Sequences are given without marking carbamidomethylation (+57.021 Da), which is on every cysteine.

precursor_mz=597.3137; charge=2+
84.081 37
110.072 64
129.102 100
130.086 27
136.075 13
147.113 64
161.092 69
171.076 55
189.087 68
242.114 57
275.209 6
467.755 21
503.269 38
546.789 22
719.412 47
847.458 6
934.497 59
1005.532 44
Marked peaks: {"147.113": "y1", "275.209": "y2", "719.412": "y6", "847.458": "y7", "934.497": "y8", "467.755": "y8++", "1005.532": "y9", "503.269": "y9++", "546.789": "y10++", "189.087": "b2", "129.102": "y1-H2O", "130.086": "y1-NH3", "171.076": "b2-H2O", "242.114": "b3-H2O", "161.092": "a2", "84.081": "imm(K-NH3)"}
Sequence: TSASQAMELKK
Match confidence: near certain
Close rivals: none close
PTMs: none
Molecular formula: C49H88N14O18S
Precursor error: +0.6 ppm
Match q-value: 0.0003
Protein: Glycosyl transferase (PP_1786, Q88LZ0)
Position in protein: 1120-1130
Species: Pseudomonas putida
Residues whose order the peaks leave open: A6-L9

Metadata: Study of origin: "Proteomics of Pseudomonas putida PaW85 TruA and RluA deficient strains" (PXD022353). Taxonomy: Pseudomonas putida KT2440. Sample details: strain: PaW85 (KT2440 isogenic); material: whole cells; genotype: truA deletion; medium: M9 glucose + casamino acids; time: mid-log phase. Enzymatic digestion was performed using trypsin. Spectra from LTQ Orbitrap XL.